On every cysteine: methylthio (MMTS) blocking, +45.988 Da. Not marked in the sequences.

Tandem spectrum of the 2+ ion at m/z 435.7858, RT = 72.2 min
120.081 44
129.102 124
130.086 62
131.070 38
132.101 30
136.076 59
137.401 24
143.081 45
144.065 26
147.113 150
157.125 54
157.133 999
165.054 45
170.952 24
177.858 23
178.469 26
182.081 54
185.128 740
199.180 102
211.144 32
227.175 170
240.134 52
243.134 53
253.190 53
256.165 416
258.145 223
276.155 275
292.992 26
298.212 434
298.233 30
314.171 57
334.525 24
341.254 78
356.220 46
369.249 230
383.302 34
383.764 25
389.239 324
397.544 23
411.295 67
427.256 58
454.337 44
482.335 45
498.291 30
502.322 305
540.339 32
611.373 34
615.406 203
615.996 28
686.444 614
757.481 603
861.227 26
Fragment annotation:
* 147.113 = y1 +K
* 276.155 = y2 +E
* 389.239 = y3 +L
* 502.322 = y4 +L
* 615.406 = y5 +L
* 686.444 = y6 +A
* 757.481 = y7 +A
* 185.128 = b2 +LA
* 256.165 = b3 +A
* 369.249 = b4 +L
* 482.335 = b5 +L
* 129.102 = y1-H2O
* 130.086 = y1-NH3
* 258.145 = y2-H2O
* 157.133 = a2
* 341.254 = a4
* 454.337 = a5
* 143.081 = int(AA)
* 199.180 = int(LL-CO)
* 227.175 = int(LL)
* 243.134 = int(LE)
* 298.212 = int(ALL)
* 356.220 = int(LLE)
* 411.295 = int(ALLL)
Rank 1: LAALLLEK
Match confidence: 0.99
Modified residues: none
Theoretical neutral mass: 869.5586 Da
Explained intensity: 86%
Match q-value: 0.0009
Precursor neutral mass: 869.557 Da

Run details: Sample source (organism): Marchantia polymorpha. Protease: trypsin. Fragmentation by HCD; spectra measured on Orbitrap Exploris 480.